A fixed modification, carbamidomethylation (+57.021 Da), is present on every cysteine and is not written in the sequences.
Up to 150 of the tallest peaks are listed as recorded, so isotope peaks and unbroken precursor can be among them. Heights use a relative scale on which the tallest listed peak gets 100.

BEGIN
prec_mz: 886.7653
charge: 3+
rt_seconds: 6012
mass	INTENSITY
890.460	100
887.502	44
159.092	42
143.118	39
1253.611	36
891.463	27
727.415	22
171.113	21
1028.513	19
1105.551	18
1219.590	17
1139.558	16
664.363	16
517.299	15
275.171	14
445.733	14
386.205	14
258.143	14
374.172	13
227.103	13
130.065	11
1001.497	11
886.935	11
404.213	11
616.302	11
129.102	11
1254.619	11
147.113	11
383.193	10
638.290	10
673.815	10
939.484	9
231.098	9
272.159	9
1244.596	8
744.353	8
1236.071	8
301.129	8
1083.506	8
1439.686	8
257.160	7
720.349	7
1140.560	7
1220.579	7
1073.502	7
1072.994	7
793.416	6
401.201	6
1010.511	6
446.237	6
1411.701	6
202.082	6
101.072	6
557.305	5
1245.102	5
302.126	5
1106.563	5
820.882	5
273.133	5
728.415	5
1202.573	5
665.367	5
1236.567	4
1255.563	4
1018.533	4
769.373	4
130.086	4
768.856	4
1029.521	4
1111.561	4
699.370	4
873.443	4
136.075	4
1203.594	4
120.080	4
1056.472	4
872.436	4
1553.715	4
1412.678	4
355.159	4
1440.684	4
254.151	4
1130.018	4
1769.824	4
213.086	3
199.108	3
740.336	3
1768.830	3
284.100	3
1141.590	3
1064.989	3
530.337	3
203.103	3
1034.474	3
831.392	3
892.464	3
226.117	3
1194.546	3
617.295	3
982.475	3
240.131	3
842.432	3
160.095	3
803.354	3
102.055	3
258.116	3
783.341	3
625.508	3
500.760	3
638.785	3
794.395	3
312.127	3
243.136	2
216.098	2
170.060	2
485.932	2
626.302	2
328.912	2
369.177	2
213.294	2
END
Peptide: AVTELGRPDAENWNSQPEFLEQK
Probability correct: 0.99
Cleavages seen: 19 of 22
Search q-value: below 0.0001
Measured neutral mass: 2657.274 Da
Order not fixed by the main ion series: A1-V2, G6-R7, P8-D9
Annotation: 147.113 y1 | 275.171 y2 | 404.213 y3 | 517.299 y4 | 664.363 y5 | 793.416 y6 | 890.460 y7 | 445.733 y7++ | 1018.533 y8 | 1105.551 y9 | 1219.590 y10 | 1072.994 y18++ | 1244.596 y21++ | 171.113 b2 | 272.159 b3 | 401.201 b4 | 727.415 b7 | 939.484 b9 | 1010.511 b10 | 1139.558 b11 | 1253.611 b12 | 1439.686 b13 | 720.349 b13++ | 1553.715 b14 | 820.882 b15++ | 1768.830 b16 | 129.102 y1-H2O | 130.086 y1-NH3 | 257.160 y2-H2O | 258.143 y2-NH3 | 386.205 y3-H2O | 872.436 y7-H2O | 873.443 y7-NH3 | 1001.497 y8-NH3 | 500.760 y8-H2O++ | 1202.573 y10-NH3 | 1236.071 y21-NH3++ | 254.151 b3-H2O | 383.193 b4-H2O | 768.856 b14-NH3++ | 143.118 a2 | 1411.701 a13 | 199.108 PE-CO internal | 202.082 NS internal | 203.103 TE-CO internal | 213.086 PD internal | 216.098 SQ internal | 226.117 QP internal | 227.103 PE internal | 231.098 TE internal | 273.133 NW-CO internal | 301.129 NW internal | 355.159 QPE internal | 374.172 PEF internal | 744.353 PEFLEQ internal | 101.072 imm. Q | 102.055 imm. E | 120.080 imm. F | 159.092 imm. W | 160.095 imm. W 13C | 446.237 y7++ 13C | 665.367 y5 13C | 728.415 b7 13C | 891.463 y7 13C | 892.464 y7 13C2 | 1073.502 y18++ 13C | 1106.563 y9 13C | 1140.560 b11 13C | 1236.567 y21-NH3++ 13C | 1245.102 y21++ 13C | 1254.619 b12 13C | 1440.684 b13 13C | 1769.824 b16 13C

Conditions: The sample under study is from Mus musculus. Digestion enzyme: trypsin.